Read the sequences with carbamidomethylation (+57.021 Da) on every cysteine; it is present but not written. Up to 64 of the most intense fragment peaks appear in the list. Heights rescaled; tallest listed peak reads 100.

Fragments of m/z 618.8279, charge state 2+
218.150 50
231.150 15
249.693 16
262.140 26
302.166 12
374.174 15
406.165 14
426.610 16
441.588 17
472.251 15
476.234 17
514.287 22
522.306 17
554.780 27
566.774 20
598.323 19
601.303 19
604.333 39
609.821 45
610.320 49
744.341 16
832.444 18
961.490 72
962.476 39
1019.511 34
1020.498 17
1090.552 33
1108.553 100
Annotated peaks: y2+ +AK 218.150; y4+ +EE 476.234; y5+ +K 604.333; y7+ +EV 832.444; y8+ +E 961.490; y9+ +F 1108.553; y9++ 554.780; b8+ 1019.511; b9+ +A 1090.552; parent-H2O++ 609.821; parent-NH3++ 610.320; internal FEE 406.165
Proposed peptides: {"KFEEVKEEAK": "high"}
Modifications: none
Precursor mass error: +1.2 ppm
Matched intensity: 62%
From protein: Chaperone protein DnaK (dnaK, O67118)
Position in protein: 80-89
Taxon: Aquifex aeolicus
Observed mass: 1235.641 Da

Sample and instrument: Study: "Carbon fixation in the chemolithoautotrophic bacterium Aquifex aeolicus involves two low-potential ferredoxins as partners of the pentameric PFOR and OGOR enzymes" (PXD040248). The biological material was derived from Aquifex aeolicus. The sample was digested using trypsin. Recorded with HCD fragmentation (instrument: Q Exactive).